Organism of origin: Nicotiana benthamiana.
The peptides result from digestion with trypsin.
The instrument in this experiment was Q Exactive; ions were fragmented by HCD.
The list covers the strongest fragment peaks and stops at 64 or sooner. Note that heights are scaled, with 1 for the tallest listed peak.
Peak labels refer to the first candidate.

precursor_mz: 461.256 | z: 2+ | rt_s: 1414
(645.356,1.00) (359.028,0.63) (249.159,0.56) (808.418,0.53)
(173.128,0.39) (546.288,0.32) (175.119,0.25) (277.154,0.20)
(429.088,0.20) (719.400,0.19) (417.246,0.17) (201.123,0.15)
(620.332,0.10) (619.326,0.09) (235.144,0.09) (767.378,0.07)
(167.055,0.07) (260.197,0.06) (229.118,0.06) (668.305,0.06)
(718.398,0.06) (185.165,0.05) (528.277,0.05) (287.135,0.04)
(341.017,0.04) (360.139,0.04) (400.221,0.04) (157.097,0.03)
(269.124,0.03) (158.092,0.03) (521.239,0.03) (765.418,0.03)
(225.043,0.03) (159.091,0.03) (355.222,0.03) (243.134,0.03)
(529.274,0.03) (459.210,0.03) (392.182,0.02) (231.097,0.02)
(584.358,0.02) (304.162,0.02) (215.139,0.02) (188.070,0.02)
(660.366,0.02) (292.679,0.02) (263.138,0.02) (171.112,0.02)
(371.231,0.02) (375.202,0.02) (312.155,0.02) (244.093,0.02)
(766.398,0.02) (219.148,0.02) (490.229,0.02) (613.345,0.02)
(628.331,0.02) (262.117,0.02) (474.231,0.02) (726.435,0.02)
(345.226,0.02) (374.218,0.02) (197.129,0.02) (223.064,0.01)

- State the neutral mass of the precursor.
  It comes to 920.497 Da, via (m/z − 1.00728) × 2.

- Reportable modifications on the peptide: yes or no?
  Negative.

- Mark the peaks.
  175.119 → y1
304.162 → y2
417.246 → y3
546.288 → y4
645.356 → y5
808.418 → y6
277.154 → b2
158.092 → y1-NH3
287.135 → y2-NH3
400.221 → y3-NH3
528.277 → y4-H2O
628.331 → y5-NH3
249.159 → a2
201.123 → internal VE-CO
215.139 → internal EI-CO
229.118 → internal VE
235.144 → internal YV-CO
243.134 → internal EI
263.138 → internal YV
392.182 → internal YVE

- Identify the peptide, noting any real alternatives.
  IYVEIER
Reliability: near certain, 99%

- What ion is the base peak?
  The ion observed at m/z 645.356 is y5. It represents the last 5 residues (VEIER), charge 1+.

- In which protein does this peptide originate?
  26S proteasome non-ATPase regulatory subunit 12 homolog A-like (LOC104225999, A0A1U7W857, Nicotiana sylvestris), residues 103 to 109 (shared; other genes: 4).

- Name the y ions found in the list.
  y1, y2, y3, y4, y5 and y6.